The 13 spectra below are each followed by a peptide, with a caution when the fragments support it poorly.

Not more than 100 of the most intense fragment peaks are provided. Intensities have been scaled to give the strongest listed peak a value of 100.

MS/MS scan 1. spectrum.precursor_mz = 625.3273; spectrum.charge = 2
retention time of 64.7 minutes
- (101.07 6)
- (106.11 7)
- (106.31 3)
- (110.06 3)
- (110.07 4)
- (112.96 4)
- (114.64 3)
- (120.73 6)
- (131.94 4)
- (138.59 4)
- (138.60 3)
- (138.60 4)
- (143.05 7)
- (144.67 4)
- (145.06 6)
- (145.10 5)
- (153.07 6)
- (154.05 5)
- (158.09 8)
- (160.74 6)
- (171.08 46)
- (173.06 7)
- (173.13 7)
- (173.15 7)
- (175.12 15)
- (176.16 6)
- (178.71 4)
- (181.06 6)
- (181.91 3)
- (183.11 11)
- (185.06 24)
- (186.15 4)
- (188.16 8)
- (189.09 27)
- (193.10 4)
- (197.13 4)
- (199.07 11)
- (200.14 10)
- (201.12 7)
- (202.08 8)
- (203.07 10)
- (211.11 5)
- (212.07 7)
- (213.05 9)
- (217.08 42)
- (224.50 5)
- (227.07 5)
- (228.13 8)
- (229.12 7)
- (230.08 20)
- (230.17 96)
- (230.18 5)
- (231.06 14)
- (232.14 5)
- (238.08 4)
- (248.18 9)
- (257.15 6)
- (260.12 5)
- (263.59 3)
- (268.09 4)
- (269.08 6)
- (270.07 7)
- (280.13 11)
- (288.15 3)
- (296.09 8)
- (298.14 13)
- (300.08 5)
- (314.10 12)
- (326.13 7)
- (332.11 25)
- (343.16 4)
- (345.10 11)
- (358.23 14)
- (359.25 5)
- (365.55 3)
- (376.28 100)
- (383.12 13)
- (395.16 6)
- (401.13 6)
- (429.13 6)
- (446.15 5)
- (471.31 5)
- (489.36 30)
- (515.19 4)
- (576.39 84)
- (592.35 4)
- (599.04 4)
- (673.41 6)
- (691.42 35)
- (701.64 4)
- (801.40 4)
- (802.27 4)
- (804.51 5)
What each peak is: a2 189.09; b2-H2O 199.07; b2 217.08; whole tag 230.17; b3-H2O 314.10; b3 332.11; int. DNL 343.16; int. DDN 345.10; y1-NH3 359.25; y1 376.28; b4-NH3 429.13; b4 446.15; y2 489.36; y3 576.39; y4-H2O 673.41; y4 691.42; y5 804.51
Rank 1: TDDNLDSLK[+229.1629], confident

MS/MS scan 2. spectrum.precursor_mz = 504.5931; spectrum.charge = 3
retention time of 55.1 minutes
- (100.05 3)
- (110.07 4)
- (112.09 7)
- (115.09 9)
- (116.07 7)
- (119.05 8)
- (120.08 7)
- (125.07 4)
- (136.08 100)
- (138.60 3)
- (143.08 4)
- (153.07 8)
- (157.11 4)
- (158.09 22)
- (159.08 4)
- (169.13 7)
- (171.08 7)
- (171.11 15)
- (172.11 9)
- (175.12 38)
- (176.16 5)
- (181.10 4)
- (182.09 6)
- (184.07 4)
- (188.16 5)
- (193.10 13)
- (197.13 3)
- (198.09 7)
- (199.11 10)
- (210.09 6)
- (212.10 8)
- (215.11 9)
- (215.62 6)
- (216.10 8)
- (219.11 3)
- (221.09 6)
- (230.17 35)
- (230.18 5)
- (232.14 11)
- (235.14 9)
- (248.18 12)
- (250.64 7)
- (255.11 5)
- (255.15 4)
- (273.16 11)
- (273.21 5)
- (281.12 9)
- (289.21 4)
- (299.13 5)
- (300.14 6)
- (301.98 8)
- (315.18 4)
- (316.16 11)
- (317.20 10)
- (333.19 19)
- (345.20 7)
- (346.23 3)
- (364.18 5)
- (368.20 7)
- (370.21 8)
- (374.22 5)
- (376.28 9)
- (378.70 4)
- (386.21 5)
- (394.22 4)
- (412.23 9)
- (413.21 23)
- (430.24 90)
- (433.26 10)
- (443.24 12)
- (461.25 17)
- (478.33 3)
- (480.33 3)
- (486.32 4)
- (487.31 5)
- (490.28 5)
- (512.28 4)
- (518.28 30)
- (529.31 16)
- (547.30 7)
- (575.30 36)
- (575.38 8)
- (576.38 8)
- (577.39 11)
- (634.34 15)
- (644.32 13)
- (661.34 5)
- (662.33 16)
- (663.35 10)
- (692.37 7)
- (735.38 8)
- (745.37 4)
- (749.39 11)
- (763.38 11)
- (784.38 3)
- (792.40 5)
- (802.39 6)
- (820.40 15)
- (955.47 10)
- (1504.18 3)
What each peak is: imm. R-NH3 112.09; imm. Y 136.08; y1-H2O 157.11; y1-NH3 158.09; int. TG 159.08; int. VP-CO 169.13; int. PT-CO 171.11; y1 175.12; int. PT-H2O 181.10; int. GY-CO 193.10; int. VP 197.13; int. PT 199.11; y2-NH3 215.11; y4^2+ 215.62; int. GY 221.09; whole tag 230.17; y2 232.14; a1 289.21; y3-H2O 315.18; y3-NH3 316.16; b1 317.20; y3 333.19; a2 346.23; b2 374.22; y4-H2O 412.23; y4-NH3 413.21; y4 430.24; a3 433.26; b3-H2O 443.24; b3 461.25; a4 490.28; y5-NH3 512.28; b4 518.28; y5 529.31; a5 547.30; b5 575.30; a6 634.34; b6-H2O 644.32; b6 662.33; y6 692.37; a7 735.38; b7-H2O 745.37; y7 749.39; b7 763.38; a8 792.40; b8-H2O 802.39; b8 820.40
Rank 1: [+229.1629]-SGSGGSTGYVPTGR, confident
Taxon: Drosophila melanogaster

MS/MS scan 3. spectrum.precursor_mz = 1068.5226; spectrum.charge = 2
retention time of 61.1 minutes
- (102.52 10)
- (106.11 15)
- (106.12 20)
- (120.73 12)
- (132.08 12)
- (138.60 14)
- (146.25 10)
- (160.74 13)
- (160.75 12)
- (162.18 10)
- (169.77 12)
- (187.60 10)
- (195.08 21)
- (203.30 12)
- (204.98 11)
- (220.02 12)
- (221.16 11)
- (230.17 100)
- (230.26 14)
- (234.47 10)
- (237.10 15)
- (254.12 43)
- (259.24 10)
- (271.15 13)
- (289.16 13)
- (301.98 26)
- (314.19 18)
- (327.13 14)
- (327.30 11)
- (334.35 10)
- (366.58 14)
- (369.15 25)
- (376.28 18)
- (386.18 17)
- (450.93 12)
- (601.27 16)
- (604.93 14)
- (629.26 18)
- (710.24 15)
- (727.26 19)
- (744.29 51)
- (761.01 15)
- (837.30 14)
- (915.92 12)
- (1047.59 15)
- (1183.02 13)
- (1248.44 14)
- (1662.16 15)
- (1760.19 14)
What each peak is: whole tag 230.17; b2-NH3 254.12; b2 271.15; b3-NH3 369.15; y1 376.28; b3 386.18; a5 601.27; b5 629.26; b6-NH3 727.26; b6 744.29
Rank 1: NRDNEDLESIASSNQSK[+229.1629], fairly confident
Taxon: Drosophila melanogaster

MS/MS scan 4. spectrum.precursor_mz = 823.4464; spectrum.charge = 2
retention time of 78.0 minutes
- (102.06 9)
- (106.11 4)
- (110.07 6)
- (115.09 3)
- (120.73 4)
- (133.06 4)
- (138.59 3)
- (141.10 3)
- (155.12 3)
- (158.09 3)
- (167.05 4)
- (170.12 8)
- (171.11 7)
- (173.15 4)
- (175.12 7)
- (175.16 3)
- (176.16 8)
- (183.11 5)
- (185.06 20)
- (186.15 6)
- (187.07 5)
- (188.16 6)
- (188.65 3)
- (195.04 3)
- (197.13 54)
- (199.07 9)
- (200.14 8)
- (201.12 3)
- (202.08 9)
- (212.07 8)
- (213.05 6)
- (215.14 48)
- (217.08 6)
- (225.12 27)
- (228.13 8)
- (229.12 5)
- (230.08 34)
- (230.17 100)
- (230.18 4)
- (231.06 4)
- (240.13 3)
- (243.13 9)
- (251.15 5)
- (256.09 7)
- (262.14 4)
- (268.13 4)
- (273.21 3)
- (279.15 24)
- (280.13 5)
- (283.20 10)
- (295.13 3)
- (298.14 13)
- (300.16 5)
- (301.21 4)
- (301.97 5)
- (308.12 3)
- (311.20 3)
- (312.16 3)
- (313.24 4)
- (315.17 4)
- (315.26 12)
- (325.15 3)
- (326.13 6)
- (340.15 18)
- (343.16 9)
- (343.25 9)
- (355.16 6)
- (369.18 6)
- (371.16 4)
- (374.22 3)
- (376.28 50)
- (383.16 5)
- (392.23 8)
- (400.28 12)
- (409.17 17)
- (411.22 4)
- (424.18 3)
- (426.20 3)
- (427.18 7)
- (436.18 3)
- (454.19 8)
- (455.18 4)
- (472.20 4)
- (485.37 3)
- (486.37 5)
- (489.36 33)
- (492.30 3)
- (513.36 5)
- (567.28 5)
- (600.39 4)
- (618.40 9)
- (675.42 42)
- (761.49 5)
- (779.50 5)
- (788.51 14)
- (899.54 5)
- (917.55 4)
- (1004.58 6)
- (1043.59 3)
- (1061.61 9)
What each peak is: a1 102.06; a2 215.14; b2-H2O 225.12; whole tag 230.17; b2 243.13; int. EIG 300.16; b3-H2O 340.15; int. IDN 343.16; y1 376.28; b4-H2O 454.19; b4-NH3 455.18; b4 472.20; y2 489.36; b5-H2O 567.28; y3-H2O 600.39; y3 618.40; y4 675.42; y5 788.51; y6-H2O 899.54; y6 917.55; y7 1004.58; y8-H2O 1043.59; y8 1061.61
Rank 1: EIDNLGSEIGELK[+229.1629], confident
Taxon: Drosophila melanogaster

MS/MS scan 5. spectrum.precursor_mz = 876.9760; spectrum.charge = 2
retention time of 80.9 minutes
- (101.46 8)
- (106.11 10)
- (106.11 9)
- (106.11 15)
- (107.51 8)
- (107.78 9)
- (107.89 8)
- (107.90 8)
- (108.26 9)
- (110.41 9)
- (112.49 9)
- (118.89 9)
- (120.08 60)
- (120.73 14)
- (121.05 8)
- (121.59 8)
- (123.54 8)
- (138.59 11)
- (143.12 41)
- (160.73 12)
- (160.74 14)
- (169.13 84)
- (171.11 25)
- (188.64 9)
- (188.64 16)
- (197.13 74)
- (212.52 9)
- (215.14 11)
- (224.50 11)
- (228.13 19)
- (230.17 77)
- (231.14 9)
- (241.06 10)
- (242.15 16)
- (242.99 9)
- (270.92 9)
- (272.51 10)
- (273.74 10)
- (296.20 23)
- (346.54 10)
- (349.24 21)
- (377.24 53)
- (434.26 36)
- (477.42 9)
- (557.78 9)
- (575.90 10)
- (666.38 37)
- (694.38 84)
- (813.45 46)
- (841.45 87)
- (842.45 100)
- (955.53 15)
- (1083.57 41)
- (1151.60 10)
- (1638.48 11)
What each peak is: imm. F 120.08; int. VAG 228.13; whole tag 230.17; int. AGL 242.15; int. PVV 296.20; a1 349.24; b1 377.24; b2 434.26; a4 666.38; b4 694.38; a5 813.45; b5 841.45; b7 1083.57
Rank 1: [+229.1629]-FGPYFIEPVVAGLD, tentative

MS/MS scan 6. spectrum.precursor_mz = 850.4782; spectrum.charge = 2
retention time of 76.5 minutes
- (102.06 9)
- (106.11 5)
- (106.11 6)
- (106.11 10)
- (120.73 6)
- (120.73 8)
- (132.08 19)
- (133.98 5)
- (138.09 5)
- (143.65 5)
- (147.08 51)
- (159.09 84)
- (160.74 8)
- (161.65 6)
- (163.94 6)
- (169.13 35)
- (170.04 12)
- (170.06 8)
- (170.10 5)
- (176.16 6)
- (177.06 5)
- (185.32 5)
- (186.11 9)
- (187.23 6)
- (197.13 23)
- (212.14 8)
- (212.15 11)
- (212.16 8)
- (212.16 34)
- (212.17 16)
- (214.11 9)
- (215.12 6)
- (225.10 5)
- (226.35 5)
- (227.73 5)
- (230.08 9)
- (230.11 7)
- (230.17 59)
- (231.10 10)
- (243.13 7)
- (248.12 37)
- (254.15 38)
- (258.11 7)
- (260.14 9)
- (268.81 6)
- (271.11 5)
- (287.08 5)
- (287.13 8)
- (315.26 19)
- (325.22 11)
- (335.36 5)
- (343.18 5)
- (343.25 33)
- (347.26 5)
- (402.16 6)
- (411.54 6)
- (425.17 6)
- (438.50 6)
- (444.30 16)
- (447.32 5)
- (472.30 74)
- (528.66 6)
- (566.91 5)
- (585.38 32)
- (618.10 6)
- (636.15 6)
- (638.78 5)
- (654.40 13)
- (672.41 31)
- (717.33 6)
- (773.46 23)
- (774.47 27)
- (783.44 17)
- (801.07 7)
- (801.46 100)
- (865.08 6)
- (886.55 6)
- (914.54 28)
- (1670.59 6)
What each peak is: imm. E 102.06; y1 147.08; imm. W 159.09; int. PV-CO 169.13; int. PV 197.13; y2-H2O 230.11; whole tag 230.17; y2-NH3 231.10; int. EI 243.13; y2 248.12; int. PVG 254.15; a1 315.26; int. GVW 343.18; b1 343.25; a2 444.30; b2 472.30; b3 585.38; b4-H2O 654.40; b4 672.41; a5 773.46; b5-H2O 783.44; b5 801.46; a6 886.55; b6 914.54
Rank 1: [+229.1629]-LEISELPVGVWTQ, confident
Taxon: Drosophila melanogaster
Cleavage: one end was not made by the enzyme

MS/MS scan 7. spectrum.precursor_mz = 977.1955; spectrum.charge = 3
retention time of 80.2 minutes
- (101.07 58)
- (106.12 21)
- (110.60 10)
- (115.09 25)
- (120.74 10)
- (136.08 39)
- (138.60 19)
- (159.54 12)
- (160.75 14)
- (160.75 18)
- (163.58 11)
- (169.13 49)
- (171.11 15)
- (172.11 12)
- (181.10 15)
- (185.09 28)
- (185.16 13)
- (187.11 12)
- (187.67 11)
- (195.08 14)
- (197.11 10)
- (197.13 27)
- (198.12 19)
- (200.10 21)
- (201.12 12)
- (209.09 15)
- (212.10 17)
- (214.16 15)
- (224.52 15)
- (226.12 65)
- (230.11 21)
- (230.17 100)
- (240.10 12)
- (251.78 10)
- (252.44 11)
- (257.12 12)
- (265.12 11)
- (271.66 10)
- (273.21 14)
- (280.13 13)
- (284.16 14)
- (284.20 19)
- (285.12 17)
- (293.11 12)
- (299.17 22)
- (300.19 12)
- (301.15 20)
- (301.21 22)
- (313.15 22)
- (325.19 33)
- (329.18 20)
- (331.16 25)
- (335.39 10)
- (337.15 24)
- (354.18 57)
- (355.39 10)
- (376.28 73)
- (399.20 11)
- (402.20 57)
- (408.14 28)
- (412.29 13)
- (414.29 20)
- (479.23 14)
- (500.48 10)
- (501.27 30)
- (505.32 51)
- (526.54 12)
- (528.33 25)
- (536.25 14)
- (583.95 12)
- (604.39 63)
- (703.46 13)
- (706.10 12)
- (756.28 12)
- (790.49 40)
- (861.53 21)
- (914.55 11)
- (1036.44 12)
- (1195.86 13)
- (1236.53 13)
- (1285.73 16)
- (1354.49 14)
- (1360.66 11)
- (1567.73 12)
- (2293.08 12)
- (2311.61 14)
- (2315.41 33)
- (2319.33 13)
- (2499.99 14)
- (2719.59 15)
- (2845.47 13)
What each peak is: imm. Q 101.07; imm. Y 136.08; b2-H2O 185.09; int. AAS-H2O 212.10; int. AAS 230.11; whole tag 230.17; int. AVI 284.20; int. QAV 299.17; int. IVS 300.19; int. TQA 301.15; b3-H2O 313.15; int. PVQ 325.19; int. AASV 329.18; b3 331.16; int. QPQ 354.18; y1 376.28; int. QQAA 399.20; b4 402.20; int. YED 408.14; b5 501.27; y2 505.32; y3 604.39; y4 703.46; y5 790.49; y6 861.53; y7-H2O 914.55; y10 1285.73
Rank 1: TTQAVIVSIYEDPVQPQQAASVVEK[+229.1629], fairly confident
Taxon: Drosophila melanogaster

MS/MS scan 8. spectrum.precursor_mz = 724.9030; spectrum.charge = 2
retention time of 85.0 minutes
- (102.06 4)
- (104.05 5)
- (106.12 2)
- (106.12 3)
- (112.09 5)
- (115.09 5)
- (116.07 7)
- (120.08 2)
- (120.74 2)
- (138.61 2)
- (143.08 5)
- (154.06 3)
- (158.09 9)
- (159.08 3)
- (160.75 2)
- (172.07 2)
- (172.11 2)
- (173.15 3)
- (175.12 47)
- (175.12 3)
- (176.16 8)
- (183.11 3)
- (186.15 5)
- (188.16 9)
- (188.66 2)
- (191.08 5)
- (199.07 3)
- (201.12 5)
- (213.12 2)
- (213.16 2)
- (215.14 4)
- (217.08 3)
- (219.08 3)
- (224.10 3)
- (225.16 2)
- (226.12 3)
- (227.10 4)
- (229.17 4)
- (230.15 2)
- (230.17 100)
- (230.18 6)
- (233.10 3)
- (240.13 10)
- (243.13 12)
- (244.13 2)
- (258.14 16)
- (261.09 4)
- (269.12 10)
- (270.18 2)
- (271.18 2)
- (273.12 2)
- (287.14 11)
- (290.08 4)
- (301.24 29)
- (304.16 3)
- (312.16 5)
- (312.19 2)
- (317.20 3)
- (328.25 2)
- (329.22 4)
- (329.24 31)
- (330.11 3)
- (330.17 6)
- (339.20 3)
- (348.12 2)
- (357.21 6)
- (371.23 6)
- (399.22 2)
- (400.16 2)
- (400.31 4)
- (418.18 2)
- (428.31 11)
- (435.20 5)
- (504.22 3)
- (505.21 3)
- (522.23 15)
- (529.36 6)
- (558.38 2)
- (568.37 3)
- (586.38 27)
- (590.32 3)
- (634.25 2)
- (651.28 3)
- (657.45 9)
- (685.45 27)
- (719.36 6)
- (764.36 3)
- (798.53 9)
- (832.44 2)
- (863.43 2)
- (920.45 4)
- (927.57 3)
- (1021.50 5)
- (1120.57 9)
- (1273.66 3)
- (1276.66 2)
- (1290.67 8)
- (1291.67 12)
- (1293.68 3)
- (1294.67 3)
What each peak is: imm. E 102.06; imm. M 104.05; imm. R-NH3 112.09; y1-NH3 158.09; int. TG 159.08; y1 175.12; int. VT-H2O 183.11; int. SM-CO 191.08; int. ES-H2O 199.07; int. VT 201.12; int. VL 213.16; int. LE-CO 215.14; int. ES 217.08; int. SM 219.08; whole tag 230.17; int. ME-CO 233.10; int. VTG-H2O 240.13; int. LE 243.13; int. VTG 258.14; int. ME 261.09; int. GVL 270.18; y2-NH3 287.14; a1 301.24; y2 304.16; int. LES-H2O 312.16; b1 329.24; int. ESM-H2O 330.11; int. LES 330.17; int. ESM 348.12; int. VTGV 357.21; int. TGVL 371.23; int. GVLE 399.22; a2 400.31; y3-NH3 418.18; b2 428.31; y3 435.20; y4-H2O 504.22; y4-NH3 505.21; y4 522.23; b3 529.36; a4 558.38; b4-H2O 568.37; b4 586.38; y5-NH3 634.25; y5 651.28; a5 657.45; b5 685.45; y6 764.36; b6 798.53; y7 863.43; y8 920.45; b7 927.57; y9 1021.50; y10 1120.57
Rank 1: [+229.1629]-VVTGVLESMER, confident
Taxon: Drosophila melanogaster
Cleavage: one end was not made by the enzyme

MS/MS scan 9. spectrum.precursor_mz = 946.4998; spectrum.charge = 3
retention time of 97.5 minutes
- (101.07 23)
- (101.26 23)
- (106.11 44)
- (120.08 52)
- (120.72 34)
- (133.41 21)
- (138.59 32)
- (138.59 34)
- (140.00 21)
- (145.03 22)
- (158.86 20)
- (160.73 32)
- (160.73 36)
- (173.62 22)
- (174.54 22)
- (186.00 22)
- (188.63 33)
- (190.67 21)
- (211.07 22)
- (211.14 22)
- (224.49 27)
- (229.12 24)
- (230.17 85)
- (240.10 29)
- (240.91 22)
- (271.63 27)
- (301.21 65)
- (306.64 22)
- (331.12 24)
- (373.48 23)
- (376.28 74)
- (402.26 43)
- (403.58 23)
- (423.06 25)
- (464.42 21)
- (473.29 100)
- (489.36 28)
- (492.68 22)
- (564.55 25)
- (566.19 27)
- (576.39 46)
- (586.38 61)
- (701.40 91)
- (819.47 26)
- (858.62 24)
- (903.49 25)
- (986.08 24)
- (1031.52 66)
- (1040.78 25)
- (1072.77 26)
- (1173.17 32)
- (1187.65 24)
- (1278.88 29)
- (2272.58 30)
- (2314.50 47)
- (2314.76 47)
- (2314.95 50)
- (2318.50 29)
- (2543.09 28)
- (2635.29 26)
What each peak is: imm. Q 101.07; imm. F 120.08; whole tag 230.17; b1 301.21; int. DTN 331.12; y1 376.28; b2 402.26; b3 473.29; y2 489.36; y3 576.39; b4 586.38; b5 701.40; b8 1031.52
Rank 1: [+229.1629]-ATALDTNDIDEVQQFLEESIK[+229.1629], fairly confident
Taxon: Drosophila melanogaster
Cleavage: one end was not made by the enzyme

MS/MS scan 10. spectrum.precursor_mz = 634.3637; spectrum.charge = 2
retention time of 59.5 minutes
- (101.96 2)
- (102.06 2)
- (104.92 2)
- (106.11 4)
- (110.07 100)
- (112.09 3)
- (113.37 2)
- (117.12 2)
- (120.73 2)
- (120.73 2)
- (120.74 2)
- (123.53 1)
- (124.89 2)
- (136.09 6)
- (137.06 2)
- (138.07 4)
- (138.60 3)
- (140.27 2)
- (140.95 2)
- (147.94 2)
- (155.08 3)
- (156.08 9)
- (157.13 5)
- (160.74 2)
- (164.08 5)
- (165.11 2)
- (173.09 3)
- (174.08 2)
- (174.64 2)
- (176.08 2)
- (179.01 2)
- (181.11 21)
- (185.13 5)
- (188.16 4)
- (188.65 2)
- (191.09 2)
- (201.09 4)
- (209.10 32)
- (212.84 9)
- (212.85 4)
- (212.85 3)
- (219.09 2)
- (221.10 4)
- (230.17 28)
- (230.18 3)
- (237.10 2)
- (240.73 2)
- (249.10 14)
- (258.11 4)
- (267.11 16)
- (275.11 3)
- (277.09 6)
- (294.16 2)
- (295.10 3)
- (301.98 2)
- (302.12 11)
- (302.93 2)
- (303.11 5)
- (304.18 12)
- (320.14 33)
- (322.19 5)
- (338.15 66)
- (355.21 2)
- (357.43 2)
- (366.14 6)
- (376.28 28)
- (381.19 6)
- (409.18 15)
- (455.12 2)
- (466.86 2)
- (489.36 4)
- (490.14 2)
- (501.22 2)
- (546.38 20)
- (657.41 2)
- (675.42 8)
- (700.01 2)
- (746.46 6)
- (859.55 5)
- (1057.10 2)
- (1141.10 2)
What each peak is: imm. E 102.06; imm. H 110.07; int. AL-CO 157.13; a2 173.09; int. HA-CO 181.11; int. AL 185.13; b2 201.09; int. HA 209.10; whole tag 230.17; int. EH-H2O 249.10; int. AEG 258.11; int. EH 267.11; b3-H2O 320.14; int. HAL 322.19; b3 338.15; y1 376.28; a4 381.19; b4 409.18; y2 489.36; y3 546.38; y4-H2O 657.41; y4 675.42; y5 746.46; y6 859.55
Rank 1: AEHALAEGLK[+229.1629], confident
Taxon: Drosophila melanogaster

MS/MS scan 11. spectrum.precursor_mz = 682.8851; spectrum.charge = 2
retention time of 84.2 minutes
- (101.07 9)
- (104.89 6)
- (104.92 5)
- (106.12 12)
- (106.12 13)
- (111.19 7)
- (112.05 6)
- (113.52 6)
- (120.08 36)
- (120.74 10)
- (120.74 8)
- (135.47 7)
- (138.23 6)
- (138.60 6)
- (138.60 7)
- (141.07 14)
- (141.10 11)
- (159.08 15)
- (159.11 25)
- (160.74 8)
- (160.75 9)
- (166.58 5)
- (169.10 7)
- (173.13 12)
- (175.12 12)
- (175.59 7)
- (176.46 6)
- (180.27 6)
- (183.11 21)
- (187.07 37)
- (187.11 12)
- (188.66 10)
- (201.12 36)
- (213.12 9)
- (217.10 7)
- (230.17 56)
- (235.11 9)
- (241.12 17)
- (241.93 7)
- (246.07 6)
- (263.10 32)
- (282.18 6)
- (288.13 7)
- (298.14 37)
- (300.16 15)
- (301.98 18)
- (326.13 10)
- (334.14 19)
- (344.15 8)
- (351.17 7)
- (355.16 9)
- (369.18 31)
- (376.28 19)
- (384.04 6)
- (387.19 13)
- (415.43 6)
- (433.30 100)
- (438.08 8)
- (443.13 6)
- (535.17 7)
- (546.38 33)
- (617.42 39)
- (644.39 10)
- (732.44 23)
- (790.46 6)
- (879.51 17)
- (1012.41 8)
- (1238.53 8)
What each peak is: imm. F 120.08; a2 159.08; b2 187.07; whole tag 230.17; b3 300.16; int. FDA 334.14; b4-H2O 369.18; y1 376.28; b4 387.19; y2 433.30; y3 546.38; y4 617.42; y5 732.44; y6 879.51
Rank 1: ADLSVFDALGK[+229.1629], confident
Taxon: Drosophila melanogaster

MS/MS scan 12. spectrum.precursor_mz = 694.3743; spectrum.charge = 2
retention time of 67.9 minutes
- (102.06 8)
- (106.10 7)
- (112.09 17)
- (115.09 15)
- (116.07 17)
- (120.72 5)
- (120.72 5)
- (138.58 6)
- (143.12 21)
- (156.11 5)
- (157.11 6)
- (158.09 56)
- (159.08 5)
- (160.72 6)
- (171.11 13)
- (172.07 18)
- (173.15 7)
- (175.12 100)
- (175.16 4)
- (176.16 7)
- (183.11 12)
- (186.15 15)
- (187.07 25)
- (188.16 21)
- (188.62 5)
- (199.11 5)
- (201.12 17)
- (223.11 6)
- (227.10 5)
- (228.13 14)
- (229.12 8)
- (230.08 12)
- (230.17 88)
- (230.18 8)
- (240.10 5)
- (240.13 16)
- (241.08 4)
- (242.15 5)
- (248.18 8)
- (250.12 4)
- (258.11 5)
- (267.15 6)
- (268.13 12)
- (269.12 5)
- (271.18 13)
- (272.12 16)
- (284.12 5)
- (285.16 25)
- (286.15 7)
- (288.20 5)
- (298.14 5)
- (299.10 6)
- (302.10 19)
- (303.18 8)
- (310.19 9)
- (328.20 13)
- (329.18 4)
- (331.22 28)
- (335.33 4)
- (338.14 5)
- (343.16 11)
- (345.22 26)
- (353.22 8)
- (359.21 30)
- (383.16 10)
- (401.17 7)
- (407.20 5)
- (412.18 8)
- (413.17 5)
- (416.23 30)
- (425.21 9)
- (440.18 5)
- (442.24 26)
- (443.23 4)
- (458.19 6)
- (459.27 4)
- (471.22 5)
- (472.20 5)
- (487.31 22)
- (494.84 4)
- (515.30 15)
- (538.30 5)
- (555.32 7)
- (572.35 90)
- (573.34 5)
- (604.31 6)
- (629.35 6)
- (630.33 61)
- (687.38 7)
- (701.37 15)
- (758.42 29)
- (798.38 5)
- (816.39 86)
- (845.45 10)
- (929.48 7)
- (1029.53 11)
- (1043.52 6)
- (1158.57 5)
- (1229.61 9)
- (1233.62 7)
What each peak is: imm. R-NH3 112.09; int. GL-CO 143.12; y1-H2O 157.11; y1-NH3 158.09; int. DA-CO 159.08; int. GL 171.11; int. NG 172.07; y1 175.12; int. DA 187.07; int. DI-CO 201.12; int. IN 228.13; int. DI 229.12; whole tag 230.17; y2-NH3 271.18; int. GVD 272.12; int. ING 285.16; y2 288.20; int. DAD 302.10; y3-NH3 328.20; a1 331.22; int. DIN 343.16; y3 345.22; b1 359.21; int. VDAD 401.17; b2 416.23; y4-NH3 442.24; y4 459.27; a3 487.31; b3 515.30; y5-NH3 555.32; y5 572.35; b4 630.33; y6 687.38; b5 701.37; y7 758.42; b6-H2O 798.38; b6 816.39; b7 929.48; y10 1029.53; b8 1043.52
Rank 1: [+229.1629]-Q[+0.9840]GVDADINGLR, confident
Taxon: Homo sapiens

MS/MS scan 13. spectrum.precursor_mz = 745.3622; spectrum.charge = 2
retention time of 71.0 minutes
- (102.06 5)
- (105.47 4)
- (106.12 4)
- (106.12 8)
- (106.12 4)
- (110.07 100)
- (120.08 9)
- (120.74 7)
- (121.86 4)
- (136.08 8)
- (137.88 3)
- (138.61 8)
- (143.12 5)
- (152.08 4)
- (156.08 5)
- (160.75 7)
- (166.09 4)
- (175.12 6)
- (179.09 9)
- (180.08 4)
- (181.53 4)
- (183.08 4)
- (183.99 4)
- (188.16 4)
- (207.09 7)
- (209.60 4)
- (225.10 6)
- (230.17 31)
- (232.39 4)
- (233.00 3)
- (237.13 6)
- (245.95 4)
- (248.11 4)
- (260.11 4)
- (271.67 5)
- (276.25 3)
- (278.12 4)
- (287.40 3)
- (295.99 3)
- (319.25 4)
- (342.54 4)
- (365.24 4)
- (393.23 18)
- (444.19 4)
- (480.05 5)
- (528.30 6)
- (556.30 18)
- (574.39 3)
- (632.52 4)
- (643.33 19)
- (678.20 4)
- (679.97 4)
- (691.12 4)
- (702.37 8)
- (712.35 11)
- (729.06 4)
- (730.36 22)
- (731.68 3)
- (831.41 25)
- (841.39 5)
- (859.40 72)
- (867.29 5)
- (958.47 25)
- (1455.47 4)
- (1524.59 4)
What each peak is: imm. E 102.06; imm. H 110.07; imm. F 120.08; imm. Y 136.08; y1 166.09; int. HS-H2O 207.09; int. HS 225.10; whole tag 230.17; int. VH 237.13; a1 365.24; b1 393.23; a2 528.30; b2 556.30; b3 643.33; a4 702.37; b4-H2O 712.35; b4 730.36; a5 831.41; b5-H2O 841.39; b5 859.40; b6 958.47
Rank 1: [+229.1629]-YYSSEVHSAAF, confident
Taxon: Drosophila melanogaster
Cleavage: one end was not made by the enzyme

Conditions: Sample organism: Drosophila melanogaster. Sample details: material: whole embryos; time: 3-5 h after egg laying (post-MZT); extract: iPOND streptavidin pull-down of EdU-labelled nascent chromatin; multiplexed conditions: EdU pulse and thymidine chase replicates. Protease: trypsin. How were the ions fragmented? By HCD.